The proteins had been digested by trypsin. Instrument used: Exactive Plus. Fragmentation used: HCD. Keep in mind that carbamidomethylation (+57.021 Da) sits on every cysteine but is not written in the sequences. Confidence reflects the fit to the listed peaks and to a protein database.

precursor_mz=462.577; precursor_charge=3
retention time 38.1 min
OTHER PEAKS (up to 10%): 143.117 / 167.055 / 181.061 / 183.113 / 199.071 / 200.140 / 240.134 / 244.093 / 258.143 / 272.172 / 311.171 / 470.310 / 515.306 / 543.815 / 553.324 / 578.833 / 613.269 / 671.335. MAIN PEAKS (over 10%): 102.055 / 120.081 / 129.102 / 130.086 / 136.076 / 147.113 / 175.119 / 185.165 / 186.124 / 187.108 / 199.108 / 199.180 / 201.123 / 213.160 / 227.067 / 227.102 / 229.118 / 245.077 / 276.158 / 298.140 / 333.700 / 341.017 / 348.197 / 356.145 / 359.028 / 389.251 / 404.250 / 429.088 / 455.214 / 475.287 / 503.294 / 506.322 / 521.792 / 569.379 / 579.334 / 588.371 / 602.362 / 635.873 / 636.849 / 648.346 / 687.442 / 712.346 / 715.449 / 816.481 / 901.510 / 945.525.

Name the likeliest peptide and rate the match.
EDVPEEVLAKEK (near certain, 99%)

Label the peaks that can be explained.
{"y(1)": 147.113, "y(2)": 276.158, "y(3)": 404.250, "y(4)": 475.287, "y(5)": 588.371, "y(6)": 687.442, "y(7)": 816.481, "y(8)": 945.525, "y(9)(2+)": 521.792, "y(9)(3+)": 348.197, "b(2)": 245.077, "y(1)-H2O": 129.102, "y(1)-NH3": 130.086, "y(2)-H2O": 258.143, "b(2)-H2O": 227.067, "a(1)": 102.055, "internal-PEE": 356.145, "internal-VPEE": 455.214}
Probably co-isolated: IDAGKGEIVNLTR/3 at m/z 462.60, with y(1) 175.119, b(2) 229.118, y(3) 389.251, y(4) 503.294, y(5) 602.362, b(7) 671.335, y(6) 715.449, y(8) 901.510